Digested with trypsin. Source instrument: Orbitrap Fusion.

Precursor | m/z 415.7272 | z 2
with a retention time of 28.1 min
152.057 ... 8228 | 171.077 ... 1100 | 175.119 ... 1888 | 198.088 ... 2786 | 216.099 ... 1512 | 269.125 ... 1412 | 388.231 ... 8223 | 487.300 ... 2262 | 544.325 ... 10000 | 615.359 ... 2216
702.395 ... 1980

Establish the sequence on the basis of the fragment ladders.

The precursor appears at m/z 415.7272 with charge 2+; its neutral mass is 829.440 Da.

The y-ion series, read from the C-terminus, with a start of 19.018 (water plus a proton):
y1 175.119: +156.101 = R
y ion 388.231: +213.112 = perhaps G + R, or N + V (order unknown)
y ion 487.300: +99.069 = V
y ion 544.325: +57.025 = G
y ion 615.359: +71.034 = A
y ion 702.395: +87.036 = S
From the last y ion to the intact peptide (MH+): 128.05 = perhaps Q, or A + G (order unknown)

Putting the steps together: <gap 128.05>SAGV<gap 213.112>R. This is not a full sequence.

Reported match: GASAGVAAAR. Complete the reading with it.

GA accounts for the 128.05 gap (calc. 128.059).
AAA accounts for the 213.112 gap (calc. 213.111).
Calculated mass 829.441 Da; observed 829.440 Da.

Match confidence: very strong
Annotated peaks: 175.119: y1, 388.231: y4, 487.300: y5, 544.325: y6, 615.359: y7, 702.395: y8, 216.099: b3, 198.088: b3-H2O, 269.125: b4-H2O